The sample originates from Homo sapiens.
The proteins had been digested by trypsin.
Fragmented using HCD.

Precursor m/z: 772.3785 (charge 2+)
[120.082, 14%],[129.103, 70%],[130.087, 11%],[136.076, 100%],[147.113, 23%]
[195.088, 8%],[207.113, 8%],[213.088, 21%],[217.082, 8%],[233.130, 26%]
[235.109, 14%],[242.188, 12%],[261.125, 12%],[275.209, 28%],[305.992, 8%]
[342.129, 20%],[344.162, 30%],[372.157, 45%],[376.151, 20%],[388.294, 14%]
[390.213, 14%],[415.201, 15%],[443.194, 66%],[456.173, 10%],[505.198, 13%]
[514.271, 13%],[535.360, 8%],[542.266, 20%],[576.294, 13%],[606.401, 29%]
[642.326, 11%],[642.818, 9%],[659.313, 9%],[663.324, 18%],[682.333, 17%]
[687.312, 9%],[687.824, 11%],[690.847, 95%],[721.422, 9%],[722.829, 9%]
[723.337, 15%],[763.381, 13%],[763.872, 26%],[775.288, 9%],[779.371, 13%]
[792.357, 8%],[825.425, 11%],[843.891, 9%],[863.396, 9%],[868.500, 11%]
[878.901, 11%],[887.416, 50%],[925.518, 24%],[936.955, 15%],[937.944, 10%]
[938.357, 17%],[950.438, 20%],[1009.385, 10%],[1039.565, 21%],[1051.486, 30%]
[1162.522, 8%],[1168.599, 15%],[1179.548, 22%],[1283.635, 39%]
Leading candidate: YPDENGFDAFLKK
Posterior probability: 99%
Other possibilities: none
Precursor mass error: +4.5 ppm
Intensity explained: 57%
Protein's organism: Homo sapiens
Order not fixed by the main ion series: none
Marked peaks:
147.11: y1
275.21: y2
388.29: y3
535.36: y4
606.40: y5
721.42: y6
868.50: y7
925.52: y8
1039.57: y9
1168.60: y10
1283.64: y11
642.33: y11^2
690.85: y12^2
261.13: b2
376.15: b3
505.20: b4
938.36: b8
1009.39: b9
129.10: y1-18
130.09: y1-17
576.29: y10-17^2
682.33: y12-17^2
233.13: a2
763.38: parent-18^2
763.87: parent-17^2
213.09: int PD
242.19: int LK
342.13: int PDE
456.17: int PDEN
120.08: Imm-F
136.08: Imm-Y